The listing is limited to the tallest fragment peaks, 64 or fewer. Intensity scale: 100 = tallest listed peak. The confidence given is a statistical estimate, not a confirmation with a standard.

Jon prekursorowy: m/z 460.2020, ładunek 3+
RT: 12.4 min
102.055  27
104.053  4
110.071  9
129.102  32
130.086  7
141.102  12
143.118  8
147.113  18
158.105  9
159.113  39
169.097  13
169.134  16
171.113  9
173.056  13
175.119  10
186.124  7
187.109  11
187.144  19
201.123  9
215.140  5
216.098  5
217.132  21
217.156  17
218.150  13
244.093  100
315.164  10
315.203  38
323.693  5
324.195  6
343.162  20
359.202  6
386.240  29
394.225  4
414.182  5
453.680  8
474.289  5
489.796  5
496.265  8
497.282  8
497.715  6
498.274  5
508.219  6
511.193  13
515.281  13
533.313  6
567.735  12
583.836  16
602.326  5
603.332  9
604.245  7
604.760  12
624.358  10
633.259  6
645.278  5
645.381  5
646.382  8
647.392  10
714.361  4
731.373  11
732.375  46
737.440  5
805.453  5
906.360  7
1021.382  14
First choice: IMIDC(pam)SHGNSCK (confidence 40%)
Neutral mass: 1377.584 Da
Assignments: 147.113 y1, 508.219 y5, 645.278 y6, 906.360 y8, 453.680 y8(2+), 1021.382 y9, 511.193 y9(2+), 567.735 y10(2+), 633.259 y11(2+), 129.102 y1-H2O, 130.086 y1-NH3, 104.053 Imm-M, 110.071 Imm-H

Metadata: Organism: Akkermansia muciniphila ATCC BAA-835. Recorded for this sample: strain: MucT (ATCC BAA-835); material: cells; medium: basal medium; treatment: vehicle control; time: 21 h. The protein sample was treated with trypsin for digestion. Spectra from Orbitrap Exploris 480, fragmentation method HCD.